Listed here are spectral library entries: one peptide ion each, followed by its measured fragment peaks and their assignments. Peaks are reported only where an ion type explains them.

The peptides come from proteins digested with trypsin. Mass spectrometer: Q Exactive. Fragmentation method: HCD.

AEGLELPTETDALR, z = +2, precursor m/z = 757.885
143.1179|60 "int. GL-CO"
171.1126|72 "int. GL"
173.0919|52 "a_2"
175.1189|76 "y_1"
201.0868|88 "b_2"
258.1083|196 "b_3"
300.1544|106 "int. EGL"
343.1971|126 "a_4"
359.2383|36 "y_3"
371.1923|66 "b_4"
451.7327|53 "y_8^2"
472.2407|66 "a_5"
482.2235|57 "b_5-H2O"
500.2332|87 "b_5"
575.3169|36 "y_5"
585.3247|76 "a_6"
613.3192|61 "b_6"
805.4008|39 "y_7"
902.4561|999 "y_8"
1015.5417|196 "y_9"
1144.5841|180 "y_10"
1314.6946|43 "y_12"
How sure: 99%

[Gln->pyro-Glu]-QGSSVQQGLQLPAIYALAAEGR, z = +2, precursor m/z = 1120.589
175.1184|35 "y_1"
232.1397|110 "y_2"
257.1236|89 "int. QQ"
299.1706|36 "int. QGL"
325.1131|77 "b_4-H2O"
343.1241|58 "b_4"
361.1819|79 "y_3"
414.1970|87 "a_5"
424.1813|280 "b_5-H2O"
427.2288|98 "int. QQGL"
432.2188|132 "y_4"
442.1919|156 "b_5"
503.2557|160 "y_5"
570.2502|110 "b_6"
616.3395|69 "y_6"
687.3768|105 "y_7"
698.3073|167 "b_7"
738.3030|46 "b_8-NH3"
755.3292|403 "b_8"
850.4377|193 "y_8"
868.4133|155 "b_9"
890.9861|45 "y_17-H2O^2"
963.5234|45 "y_9"
978.4604|64 "b_10-H2O"
996.4686|40 "b_10"
1092.5341|41 "b_11-NH3"
1109.5551|264 "b_11"
1131.6125|999 "y_11"
1244.6964|331 "y_12"
1355.7319|35 "y_13-NH3"
1372.7556|300 "y_13"
1485.8402|71 "y_14"
1542.8594|277 "y_15"
1670.9215|105 "y_16"
How sure: 99%

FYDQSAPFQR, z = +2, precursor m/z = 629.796
101.0714|92 "imm. Q"
120.0809|822 "imm. F"
136.0755|607 "imm. Y"
175.1190|139 "y_1"
244.0918|83 "int. DQ"
279.0968|79 "int. YD"
283.1437|999 "a_2"
311.1390|247 "b_2"
426.1653|174 "b_3"
530.2711|69 "y_4-NH3"
547.2981|789 "y_4"
618.3347|330 "y_5"
705.3663|566 "y_6"
816.4030|94 "y_7-NH3"
833.4270|337 "y_7"
931.4196|87 "y_8-NH3"
948.4523|943 "y_8"
How sure: 99%

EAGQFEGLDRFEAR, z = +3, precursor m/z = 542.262
120.0809|404 "imm. F"
129.0658|72 "int. AG"
173.0920|186 "a_2"
175.1188|131 "y_1"
183.0762|208 "b_2-H2O"
186.0872|255 "int. GQ"
201.0869|67 "b_2"
246.1557|258 "y_2"
249.1230|164 "int. FE-CO"
257.1240|229 "int. AGQ"
277.1176|73 "int. FE"
339.6873|98 "y_5^2"
368.1558|116 "b_4-H2O"
397.2038|70 "y_6^2"
482.2537|590 "y_8^2"
537.7691|108 "y_9-H2O^2"
546.7750|497 "y_9^2"
620.3087|999 "y_10^2"
675.8256|209 "y_11-NH3^2"
704.3383|103 "y_12-NH3^2"
712.8487|450 "y_12^2"
748.3668|96 "y_13^2"
How sure: 99%